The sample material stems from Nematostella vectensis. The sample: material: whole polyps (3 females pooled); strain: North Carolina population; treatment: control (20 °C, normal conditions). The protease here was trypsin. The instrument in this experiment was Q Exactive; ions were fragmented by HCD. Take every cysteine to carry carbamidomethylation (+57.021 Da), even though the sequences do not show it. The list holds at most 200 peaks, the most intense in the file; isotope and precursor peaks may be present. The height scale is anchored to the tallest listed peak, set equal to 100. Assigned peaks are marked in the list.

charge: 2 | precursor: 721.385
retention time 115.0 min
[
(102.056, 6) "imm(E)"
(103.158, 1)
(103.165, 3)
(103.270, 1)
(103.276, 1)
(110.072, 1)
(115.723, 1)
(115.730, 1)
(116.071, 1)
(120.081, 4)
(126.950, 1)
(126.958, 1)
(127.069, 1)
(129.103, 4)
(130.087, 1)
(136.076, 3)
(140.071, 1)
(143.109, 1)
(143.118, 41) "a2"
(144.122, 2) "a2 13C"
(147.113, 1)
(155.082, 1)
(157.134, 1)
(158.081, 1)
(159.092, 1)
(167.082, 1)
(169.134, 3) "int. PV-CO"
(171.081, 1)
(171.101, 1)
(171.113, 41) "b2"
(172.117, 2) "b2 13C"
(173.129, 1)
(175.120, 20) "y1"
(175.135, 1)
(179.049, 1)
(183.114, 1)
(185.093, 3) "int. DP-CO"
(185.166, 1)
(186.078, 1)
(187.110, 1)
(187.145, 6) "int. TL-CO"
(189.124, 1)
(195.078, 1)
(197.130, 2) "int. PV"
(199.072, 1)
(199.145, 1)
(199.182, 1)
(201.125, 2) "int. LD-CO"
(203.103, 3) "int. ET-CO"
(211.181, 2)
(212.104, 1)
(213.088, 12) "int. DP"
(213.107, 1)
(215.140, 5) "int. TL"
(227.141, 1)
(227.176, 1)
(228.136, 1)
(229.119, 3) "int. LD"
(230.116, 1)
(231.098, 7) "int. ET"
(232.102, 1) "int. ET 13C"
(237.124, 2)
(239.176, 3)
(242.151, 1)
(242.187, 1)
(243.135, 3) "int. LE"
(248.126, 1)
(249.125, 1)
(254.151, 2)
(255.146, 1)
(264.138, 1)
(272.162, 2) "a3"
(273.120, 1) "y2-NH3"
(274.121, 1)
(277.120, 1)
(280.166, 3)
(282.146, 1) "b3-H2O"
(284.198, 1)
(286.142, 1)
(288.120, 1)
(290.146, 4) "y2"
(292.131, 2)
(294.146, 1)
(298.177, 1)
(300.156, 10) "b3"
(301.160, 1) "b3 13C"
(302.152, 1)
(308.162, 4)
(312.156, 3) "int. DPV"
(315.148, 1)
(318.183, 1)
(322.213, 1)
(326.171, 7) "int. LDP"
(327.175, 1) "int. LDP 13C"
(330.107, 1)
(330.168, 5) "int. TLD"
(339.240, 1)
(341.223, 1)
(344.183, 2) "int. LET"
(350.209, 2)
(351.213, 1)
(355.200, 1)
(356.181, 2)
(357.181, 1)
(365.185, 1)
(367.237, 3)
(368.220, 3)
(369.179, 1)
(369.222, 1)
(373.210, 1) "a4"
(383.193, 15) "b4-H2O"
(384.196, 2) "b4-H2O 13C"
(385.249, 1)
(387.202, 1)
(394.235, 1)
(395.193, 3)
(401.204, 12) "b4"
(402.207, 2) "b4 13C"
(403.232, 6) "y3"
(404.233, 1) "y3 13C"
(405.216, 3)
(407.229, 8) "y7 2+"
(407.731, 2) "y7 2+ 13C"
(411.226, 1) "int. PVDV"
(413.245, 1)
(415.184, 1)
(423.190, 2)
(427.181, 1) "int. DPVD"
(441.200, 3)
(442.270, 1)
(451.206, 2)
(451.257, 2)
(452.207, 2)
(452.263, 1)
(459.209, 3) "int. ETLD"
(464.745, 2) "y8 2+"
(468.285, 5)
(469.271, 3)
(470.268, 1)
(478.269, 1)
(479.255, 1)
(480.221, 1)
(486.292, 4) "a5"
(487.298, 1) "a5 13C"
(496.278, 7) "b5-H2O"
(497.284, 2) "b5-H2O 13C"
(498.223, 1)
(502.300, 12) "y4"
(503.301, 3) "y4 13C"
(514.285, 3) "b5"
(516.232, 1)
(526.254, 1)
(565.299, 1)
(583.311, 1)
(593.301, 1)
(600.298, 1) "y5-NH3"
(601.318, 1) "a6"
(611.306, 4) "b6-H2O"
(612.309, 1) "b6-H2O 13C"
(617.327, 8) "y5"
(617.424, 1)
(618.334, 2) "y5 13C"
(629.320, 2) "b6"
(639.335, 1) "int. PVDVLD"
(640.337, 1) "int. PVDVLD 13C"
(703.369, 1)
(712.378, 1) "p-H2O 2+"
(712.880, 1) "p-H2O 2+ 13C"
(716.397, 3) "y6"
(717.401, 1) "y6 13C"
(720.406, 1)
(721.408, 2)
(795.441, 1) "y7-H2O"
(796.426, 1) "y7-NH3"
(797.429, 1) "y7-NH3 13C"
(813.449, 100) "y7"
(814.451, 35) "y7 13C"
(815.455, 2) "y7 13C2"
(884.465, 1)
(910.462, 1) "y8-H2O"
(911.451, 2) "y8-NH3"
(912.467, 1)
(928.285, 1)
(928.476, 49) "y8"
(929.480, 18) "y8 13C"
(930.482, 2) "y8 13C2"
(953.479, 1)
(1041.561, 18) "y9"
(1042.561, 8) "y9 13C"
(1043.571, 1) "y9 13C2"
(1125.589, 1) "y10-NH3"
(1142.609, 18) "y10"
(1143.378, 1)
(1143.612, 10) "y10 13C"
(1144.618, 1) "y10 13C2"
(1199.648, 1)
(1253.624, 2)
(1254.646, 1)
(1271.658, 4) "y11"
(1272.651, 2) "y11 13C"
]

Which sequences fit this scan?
{"GLETLDPVDVLDR": "confident, 99%"}

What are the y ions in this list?
y1, y2, y3, y4, y5, y6, y7, y8, y9, y10 and y11.

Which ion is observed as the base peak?
m/z 813.449 is due to y7, that is, the last 7 residues (PVDVLDR), charge 1+.